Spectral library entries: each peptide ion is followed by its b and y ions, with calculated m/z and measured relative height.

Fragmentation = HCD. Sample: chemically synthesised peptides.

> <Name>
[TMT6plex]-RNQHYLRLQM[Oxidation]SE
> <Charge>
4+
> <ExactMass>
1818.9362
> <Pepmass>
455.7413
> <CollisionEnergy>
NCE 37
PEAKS
480.2791 999 (b9 3+)
399.8983 240 (b7 3+)
383.2195 230 (b4 2+)
529.2910 160 (b10 3+)
148.0604 150 (y1)
437.5930 90 (b8 3+)
464.7512 90 (b5 2+)
719.9151 80 (b9 2+)
235.0925 70 (y2)
314.6901 70 (b3 2+)
521.2932 50 (b6 2+)
558.3016 50 (b11 3+)
655.8858 40 (b8 2+)
250.6608 30 (b2 2+)
255.8154 30 (b4 3+)
599.3438 30 (b7 2+)
628.3728 30 (b3)
386.2713 10 (b1)

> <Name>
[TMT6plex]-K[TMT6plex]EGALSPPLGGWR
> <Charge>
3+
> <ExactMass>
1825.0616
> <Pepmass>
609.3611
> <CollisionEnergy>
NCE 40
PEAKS
522.8263 999 (b6 2+)
422.7683 989 (b4 2+)
782.4308 949 (y7)
175.1190 829 (y1)
685.3780 809 (y6)
571.3527 749 (b7 2+)
479.3103 629 (b5 2+)
869.4628 480 (y8)
387.2497 460 (b3 2+)
475.2412 400 (y4)
358.7390 320 (b2 2+)
844.5293 300 (b4)
391.7190 290 (y7 2+)
1110.6055 290 (y11)
1141.6981 250 (b7)
343.1927 240 (y6 2+)
588.3253 240 (y5)
1044.6454 230 (b6)
1239.6481 200 (y12)
957.6133 190 (b5)
982.5469 190 (y9)
294.2177 130 (b1 2+)
773.4922 130 (b3)
361.1983 80 (y2)
418.2197 80 (y3)
587.4281 80 (b1)
704.9318 60 (b10 2+)
733.4426 50 (b11 2+)
619.8791 40 (b8 2+)
676.4211 40 (b9 2+)

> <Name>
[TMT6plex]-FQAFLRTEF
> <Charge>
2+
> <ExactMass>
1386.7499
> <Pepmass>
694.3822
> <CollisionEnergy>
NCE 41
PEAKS
576.3343 999 (b3)
723.4027 939 (b4)
505.2972 519 (b2)
377.2386 340 (b1)
1011.5258 340 (y8)
836.4868 310 (b5)
883.4672 180 (y7)
496.7976 140 (b6 2+)
665.3617 130 (y5)
166.0863 90 (y1)
812.4301 90 (y6)
552.2776 80 (y4)
611.8427 50 (b8 2+)
547.3214 30 (b7 2+)

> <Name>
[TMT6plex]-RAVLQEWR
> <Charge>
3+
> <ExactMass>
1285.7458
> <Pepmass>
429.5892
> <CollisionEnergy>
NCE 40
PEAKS
361.1983 999 (y2)
175.1190 969 (y1)
193.6393 629 (b1 2+)
399.2634 420 (b5 2+)
618.2994 300 (y4)
229.1579 220 (b2 2+)
490.2408 200 (y3)
335.2341 180 (b4 2+)
731.3835 180 (y5)
278.6920 170 (b3 2+)
463.7847 150 (b6 2+)
386.2713 110 (b1)
669.4609 110 (b4)
556.3768 90 (b3)
901.4890 80 (y7)
797.5195 70 (b5)
830.4519 60 (y6)
457.3084 50 (b2)
556.8243 30 (b7 2+)
926.5621 20 (b6)

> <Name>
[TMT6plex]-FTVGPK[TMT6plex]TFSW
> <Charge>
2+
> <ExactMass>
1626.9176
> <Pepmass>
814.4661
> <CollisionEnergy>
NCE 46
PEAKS
478.2863 999 (b2)
377.2386 819 (b1)
634.3762 380 (b4)
577.3547 330 (b3)
1051.5774 130 (y7)
595.3709 100 (b7 2+)
994.5559 100 (y6)
205.0972 70 (y1)
292.1292 60 (y2)
544.8470 50 (b6 2+)
731.4290 30 (b5)
1150.6458 30 (y8)

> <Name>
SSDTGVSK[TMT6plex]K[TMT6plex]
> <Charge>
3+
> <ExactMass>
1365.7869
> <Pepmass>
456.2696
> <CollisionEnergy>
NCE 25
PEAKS
488.8314 999 (y5 2+)
596.8687 759 (y7 2+)
410.7865 739 (y3 2+)
539.3552 529 (y6 2+)
460.3207 290 (y4 2+)
175.0713 180 (b2)
376.2757 110 (y1)
367.2704 100 (y2 2+)
391.1460 100 (b4)
290.0983 90 (b3)
640.3847 50 (y8 2+)
448.1674 40 (b5)
547.2358 30 (b6)

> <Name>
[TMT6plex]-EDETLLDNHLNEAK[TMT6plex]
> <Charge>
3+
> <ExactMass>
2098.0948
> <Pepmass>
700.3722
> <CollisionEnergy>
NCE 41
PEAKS
690.3984 999 (y4)
704.3300 929 (b4)
817.4141 909 (b5)
1045.5251 839 (b7)
376.2757 629 (y1)
447.3128 619 (y2)
474.2397 579 (b2)
1159.5680 559 (b8)
803.4824 509 (y5)
603.2823 440 (b3)
576.3555 340 (y3)
930.4982 310 (b6)
359.2128 140 (b1)
648.8171 80 (b9 2+)
470.7743 70 (y6 2+)
940.5413 60 (y6)
402.2448 40 (y5 2+)
1054.5842 40 (y7)
224.1601 30 (y2 2+)

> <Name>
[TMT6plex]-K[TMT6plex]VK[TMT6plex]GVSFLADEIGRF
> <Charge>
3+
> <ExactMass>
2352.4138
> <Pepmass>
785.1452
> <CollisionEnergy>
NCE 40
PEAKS
867.0500 999 (b10 2+)
621.3355 949 (y5)
492.2929 470 (y4)
587.4281 440 (b1)
717.4760 370 (b7 2+)
931.5714 370 (b11 2+)
522.3809 320 (b3 2+)
643.9418 320 (b6 2+)
774.0181 300 (b8 2+)
550.8916 230 (b4 2+)
600.4258 230 (b5 2+)
807.3995 220 (y7)
809.5366 210 (b9 2+)
1154.5841 180 (y10)
166.0863 150 (y1)
1310.6740 150 (y12)
1016.6241 120 (b13 2+)
920.4836 110 (y8)
686.4965 100 (b2)
379.2088 90 (y3)
1067.5520 90 (y9)
834.4695 70 (y13 2+)
322.1874 60 (y2)
884.0038 60 (y14 2+)
294.2177 50 (b1 2+)
1253.6525 50 (y11)

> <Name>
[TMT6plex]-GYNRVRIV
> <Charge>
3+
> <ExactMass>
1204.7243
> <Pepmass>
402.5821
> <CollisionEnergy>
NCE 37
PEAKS
450.2550 999 (b2)
360.7032 987 (b4 2+)
287.1917 938 (b1)
387.2714 682 (y3)
486.3398 621 (y4)
564.2979 402 (b3)
410.2374 341 (b5 2+)
118.0863 305 (y1)
231.1703 158 (y2)
460.2773 122 (y7 2+)
321.7241 73 (y5 2+)
488.2879 73 (b6 2+)
378.7456 37 (y6 2+)
819.4675 37 (b5)

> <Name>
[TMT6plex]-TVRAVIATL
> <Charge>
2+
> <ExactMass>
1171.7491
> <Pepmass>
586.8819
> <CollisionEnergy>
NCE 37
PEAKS
587.3763 999 (y6)
470.8107 160 (b7 2+)
233.1496 140 (y2)
521.3345 130 (b8 2+)
435.2921 110 (b6 2+)
378.7501 80 (b5 2+)
586.3874 70 (b3)
132.1019 40 (y1)
329.2159 30 (b4 2+)
940.6141 30 (b7)
331.2179 20 (b1)
756.4929 20 (b5)
869.5770 20 (b6)
304.1867 10 (y3)
430.2863 10 (b2)
842.5458 10 (y8)

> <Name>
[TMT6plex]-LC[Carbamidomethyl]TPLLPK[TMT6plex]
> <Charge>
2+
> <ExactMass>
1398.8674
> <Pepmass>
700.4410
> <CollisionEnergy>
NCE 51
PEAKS
473.3285 999 (y2)
343.2543 969 (b1)
503.2849 879 (b2)
604.3326 480 (b3)
376.2757 470 (y1)
814.4694 80 (b5)
586.4125 60 (y3)
701.3854 30 (b4)

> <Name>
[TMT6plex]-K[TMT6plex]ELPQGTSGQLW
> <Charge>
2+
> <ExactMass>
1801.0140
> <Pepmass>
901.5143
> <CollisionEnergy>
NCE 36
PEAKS
742.9273 999 (b10 2+)
829.5547 709 (b3)
716.4707 589 (b2)
678.8980 420 (b9 2+)
650.3873 290 (b8 2+)
556.3474 250 (b6 2+)
606.8713 250 (b7 2+)
1054.6661 220 (b5)
205.0972 210 (y1)
587.4281 180 (b1)
1356.7887 180 (b9)
799.4693 160 (b11 2+)
318.1812 140 (y2)
1212.7352 140 (b7)
1111.6876 130 (b6)
1484.8473 100 (b10)
973.4738 90 (y9)
1299.7672 80 (b8)
926.6075 40 (b4)

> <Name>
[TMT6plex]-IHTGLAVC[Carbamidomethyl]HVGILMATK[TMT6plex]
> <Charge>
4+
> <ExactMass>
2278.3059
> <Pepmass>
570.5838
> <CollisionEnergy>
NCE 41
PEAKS
376.2757 999 (y1)
411.7554 799 (b6 2+)
477.3234 669 (y2)
343.2543 629 (b1)
548.3605 599 (y3)
319.6948 380 (b4 2+)
921.5719 360 (b7)
822.5035 340 (b6)
480.3132 320 (b2)
679.4010 300 (y4)
376.2368 280 (b5 2+)
461.2896 260 (b7 2+)
240.6602 230 (b2 2+)
541.3049 210 (b8 2+)
609.8344 210 (b9 2+)
751.4664 200 (b5)
687.8793 190 (b11 2+)
638.3823 180 (b4)
1081.6025 180 (b8)
291.1841 140 (b3 2+)
792.4851 110 (y5)
659.3686 90 (b10 2+)
962.5906 80 (y7)
581.3608 60 (b3)
406.8920 50 (b9 3+)
458.9220 40 (b11 3+)
534.3113 30 (b13 3+)
821.4727 30 (y13 2+)

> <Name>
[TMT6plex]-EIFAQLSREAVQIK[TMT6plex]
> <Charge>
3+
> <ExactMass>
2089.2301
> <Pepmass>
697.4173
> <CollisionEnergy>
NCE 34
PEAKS
376.2757 999 (y1)
359.2128 744 (b1)
617.4184 595 (y3)
489.3598 531 (y2)
866.5196 489 (y13 2+)
801.4460 468 (b12 2+)
809.9775 446 (y12 2+)
472.2969 425 (b2)
587.8427 425 (b8 2+)
931.5450 425 (b6)
818.4610 404 (b5)
716.4868 383 (y4)
652.3640 298 (b9 2+)
737.4168 298 (b11 2+)
619.3653 276 (b3)
690.4024 276 (b4)
736.4434 276 (y11 2+)
787.5239 276 (y5)
687.8826 255 (b10 2+)
857.9881 255 (b13 2+)
700.9248 191 (y10 2+)
916.5665 170 (y6)
580.3535 149 (y8 2+)
636.8955 149 (y9 2+)
309.2128 42 (y3 2+)
358.7470 42 (y4 2+)
536.8375 42 (y7 2+)
1018.5771 42 (b7)